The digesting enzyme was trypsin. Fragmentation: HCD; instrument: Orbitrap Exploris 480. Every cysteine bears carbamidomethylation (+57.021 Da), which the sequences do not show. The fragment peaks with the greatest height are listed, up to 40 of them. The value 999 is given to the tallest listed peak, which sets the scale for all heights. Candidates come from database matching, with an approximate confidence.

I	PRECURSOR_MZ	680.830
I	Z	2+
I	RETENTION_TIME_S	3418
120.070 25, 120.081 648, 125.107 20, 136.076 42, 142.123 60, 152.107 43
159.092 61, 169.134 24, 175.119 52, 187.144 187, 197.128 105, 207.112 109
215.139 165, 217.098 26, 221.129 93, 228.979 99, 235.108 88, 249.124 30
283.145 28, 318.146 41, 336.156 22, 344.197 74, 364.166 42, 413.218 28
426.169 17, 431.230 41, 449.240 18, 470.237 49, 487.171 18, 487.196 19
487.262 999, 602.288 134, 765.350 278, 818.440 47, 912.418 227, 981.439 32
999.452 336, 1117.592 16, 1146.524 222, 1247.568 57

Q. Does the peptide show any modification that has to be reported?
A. No, nothing to report.

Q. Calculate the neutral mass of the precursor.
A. 1359.645 Da, the result of (m/z minus 1.00728) times 2.

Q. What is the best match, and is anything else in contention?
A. LTFSFYDPNTR
Confidence in the match: 0.99

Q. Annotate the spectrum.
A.
* 175.119 = y1
* 487.262 = y4
* 602.288 = y5
* 765.350 = y6
* 912.418 = y7
* 999.452 = y8
* 1146.524 = y9
* 1247.568 = y10
* 215.139 = b2
* 449.240 = b4
* 470.237 = y4-17
* 981.439 = y8-18
* 197.128 = b2-18
* 344.197 = b3-18
* 431.230 = b4-18
* 187.144 = a2
* 207.112 = internal-FS-28
* 217.098 = internal-FS-18
* 221.129 = internal-TF-28
* 235.108 = internal-FS
* 249.124 = internal-TF
* 318.146 = internal-TFS-18
* 336.156 = internal-TFS
* 120.081 = imm F
* 136.076 = imm Y

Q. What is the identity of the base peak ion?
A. The annotation at m/z 487.262 is y4, which stands for the last 4 residues (PNTR), charge 1+.